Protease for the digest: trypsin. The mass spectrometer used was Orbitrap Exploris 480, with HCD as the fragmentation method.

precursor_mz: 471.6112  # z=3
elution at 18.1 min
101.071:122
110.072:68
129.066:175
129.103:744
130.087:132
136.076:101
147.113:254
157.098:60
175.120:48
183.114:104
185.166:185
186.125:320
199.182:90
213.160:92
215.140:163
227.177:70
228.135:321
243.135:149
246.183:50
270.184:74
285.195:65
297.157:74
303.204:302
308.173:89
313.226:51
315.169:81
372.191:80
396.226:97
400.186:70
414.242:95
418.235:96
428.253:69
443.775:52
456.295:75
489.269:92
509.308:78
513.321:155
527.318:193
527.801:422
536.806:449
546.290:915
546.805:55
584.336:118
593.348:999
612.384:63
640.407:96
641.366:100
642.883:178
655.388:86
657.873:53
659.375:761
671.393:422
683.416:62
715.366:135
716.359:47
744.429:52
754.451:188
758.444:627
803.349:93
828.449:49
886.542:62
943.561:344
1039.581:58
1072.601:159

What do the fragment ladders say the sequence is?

For precursor m/z 471.6112 and charge 3+: neutral mass 1411.812 Da.

In the y series, reading runs from the C-terminus and begins at water plus a proton (19.018):
y1 147.113: +128.095 = K
y2 246.183: +99.070 = V
y3 303.204: +57.021 = G
y4 418.235: +115.031 = D
y5 489.269: +71.034 = A
y6 546.290: +57.021 = G
y7 659.375: +113.085 = L/I
y8 758.444: +99.069 = V
y9 886.542: +128.098 = K
y10 943.561: +57.019 = G
y11 1072.601: +129.040 = E
Remaining mass between the last y ion and MH+: 340.22 = a gap that this step does not resolve

The b series is read from the N-terminus and starts from a proton (1.007):
b ion 129.066: +128.059 = a gap (could be Q, or A + G, in either order)
b ion 228.135: +99.069 = V
b ion 754.451: +526.316 = a gap that this step does not resolve

b 228.135 plus y 1072.601 differs from the neutral mass plus two protons by 113.09 = L/I

That gives {128.059}VLEGKVLGADGVK; these steps do not settle the rest. Mass does not tell L from I, so L stands for either.

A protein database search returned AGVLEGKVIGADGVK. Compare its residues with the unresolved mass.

128.059: AG, 128.059 by calculation
Peptide mass: 1411.803 Da (calculated).

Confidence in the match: 0.99
Assigned peaks:
y12++	593.348
y6	546.290
y7	659.375
y1-H2O	129.103
y8	758.444
y11++	536.806
y11-H2O++	527.801
y14++	671.393
y10	943.561
b3	228.135
internal-GK	186.125
y3	303.204
y1	147.113
b8	754.451
internal-VL-CO	185.166
y13++	642.883
b2	129.066
internal-LE-CO	215.140
y11	1072.601
internal-LE	243.135
y1-NH3	130.087
a2	101.071
y7-H2O	641.366
y4	418.235
y5	489.269
internal-VL	213.160
internal-EGK	315.169
internal-GVL	270.184
internal-EGK-H2O	297.157
internal-LEGK	428.253
y3-H2O	285.195
y9	886.542
internal-GV	157.098
b12-H2O++	546.805
y9++	443.775
y2	246.183